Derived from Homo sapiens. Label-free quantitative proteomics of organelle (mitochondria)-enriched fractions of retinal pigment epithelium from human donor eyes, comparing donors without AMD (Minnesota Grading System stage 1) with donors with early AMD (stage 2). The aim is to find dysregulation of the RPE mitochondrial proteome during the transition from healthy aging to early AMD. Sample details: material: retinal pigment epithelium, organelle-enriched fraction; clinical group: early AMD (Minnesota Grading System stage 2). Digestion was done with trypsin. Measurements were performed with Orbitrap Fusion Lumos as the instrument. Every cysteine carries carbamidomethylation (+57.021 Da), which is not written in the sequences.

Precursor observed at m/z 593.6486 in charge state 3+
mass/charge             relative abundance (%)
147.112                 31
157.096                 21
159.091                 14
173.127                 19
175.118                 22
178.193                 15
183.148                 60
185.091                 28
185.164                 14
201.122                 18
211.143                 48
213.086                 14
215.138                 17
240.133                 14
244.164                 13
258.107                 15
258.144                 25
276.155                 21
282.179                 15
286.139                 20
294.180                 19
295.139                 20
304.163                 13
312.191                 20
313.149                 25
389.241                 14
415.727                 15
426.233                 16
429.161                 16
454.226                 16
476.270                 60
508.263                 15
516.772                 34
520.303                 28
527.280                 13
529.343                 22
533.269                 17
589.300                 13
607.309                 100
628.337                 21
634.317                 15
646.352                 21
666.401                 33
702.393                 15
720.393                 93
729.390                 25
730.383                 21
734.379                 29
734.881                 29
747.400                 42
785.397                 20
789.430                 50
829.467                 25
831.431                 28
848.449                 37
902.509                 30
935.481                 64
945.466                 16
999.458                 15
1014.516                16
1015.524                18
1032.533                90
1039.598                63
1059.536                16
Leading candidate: FKEQLTPSQIMSLEK [99%]
Elemental formula: C79H131N19O25S; Calculated mass: 1777.9284 Da; Precursor error: -2.5 ppm; Explained intensity: 60%; Bonds covered: 11 of 14; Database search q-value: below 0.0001; From protein: Transcription factor A, mitochondrial (TFAM, Q00059); Residues: 117-131; Organism: Homo sapiens; Precursor neutral mass: 1777.924 Da; Stretches of unproven order: F1-Q4
Matched peaks: y(1) at 147.112, y(2) at 276.155, y(3) at 389.241, y(4) at 476.270, y(5) at 607.309, y(6) at 720.393, y(7) at 848.449, y(8) at 935.481, y(9) at 1032.533, y(9)++ at 516.772, b(4) at 533.269, b(5) at 646.352, b(6) at 747.400, b(9) at 1059.536, y(2)-H2O at 258.144, y(5)-H2O at 589.300, y(7)-NH3 at 831.431, y(7)-H2O++ at 415.727, y(9)-H2O at 1014.516, y(9)-NH3++ at 508.263, b(5)-H2O at 628.337, b(6)-H2O at 729.390, PS-CO internal at 157.096, SL-CO internal at 173.127, PS internal at 185.091, SL internal at 201.122, LT internal at 215.138, EQ internal at 258.107, TPS internal at 286.139, LTP-H2O internal at 294.180, PSQ-H2O internal at 295.139, LTP internal at 312.191, PSQ internal at 313.149, PSQI internal at 426.233, y(9)-H2O isotope at 1015.524